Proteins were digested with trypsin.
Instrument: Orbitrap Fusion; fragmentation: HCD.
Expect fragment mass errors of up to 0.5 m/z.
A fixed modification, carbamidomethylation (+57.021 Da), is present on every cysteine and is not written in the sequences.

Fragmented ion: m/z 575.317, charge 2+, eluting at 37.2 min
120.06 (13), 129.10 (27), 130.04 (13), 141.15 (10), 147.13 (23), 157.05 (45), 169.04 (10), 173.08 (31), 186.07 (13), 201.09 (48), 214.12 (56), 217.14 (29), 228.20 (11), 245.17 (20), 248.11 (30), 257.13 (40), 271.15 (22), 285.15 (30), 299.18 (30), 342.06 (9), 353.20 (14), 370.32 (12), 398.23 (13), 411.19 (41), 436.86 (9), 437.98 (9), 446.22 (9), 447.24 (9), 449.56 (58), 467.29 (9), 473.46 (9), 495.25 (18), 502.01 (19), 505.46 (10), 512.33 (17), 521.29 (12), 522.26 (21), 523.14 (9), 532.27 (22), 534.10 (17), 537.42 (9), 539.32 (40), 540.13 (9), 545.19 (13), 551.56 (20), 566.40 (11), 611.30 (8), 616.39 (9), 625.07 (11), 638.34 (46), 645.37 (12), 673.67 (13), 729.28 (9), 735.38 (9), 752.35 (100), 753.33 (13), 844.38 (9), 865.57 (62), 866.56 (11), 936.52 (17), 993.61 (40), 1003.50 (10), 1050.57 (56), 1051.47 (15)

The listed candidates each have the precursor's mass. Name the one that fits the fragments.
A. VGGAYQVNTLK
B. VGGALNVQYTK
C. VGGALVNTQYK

B
b and y ions that find a matching peak: 9 for A, 17 for B and 14 for C.

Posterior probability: 99%
Peak labels:
* 129.10 = a2 or y1-H2O
* 147.13 = y1
* 157.05 = b2
* 186.07 = a3
* 214.12 = b3
* 248.11 = y2
* 257.13 = a4
* 285.15 = b4
* 398.23 = b5
* 411.19 = y3
* 495.25 = b6-NH3
* 512.33 = b6
* 521.29 = y4-H2O
* 522.26 = y4-NH3
* 523.14 = y4-NH3 13C
* 539.32 = y4
* 540.13 = y4 13C
* 566.40 = p-H2O^2+
* 611.30 = b7
* 638.34 = y5
* 735.38 = y6-NH3
* 752.35 = y6
* 753.33 = y6 13C
* 865.57 = y7
* 866.56 = y7 13C
* 936.52 = y8
* 993.61 = y9
* 1003.50 = b10
* 1050.57 = y10
* 1051.47 = y10 13C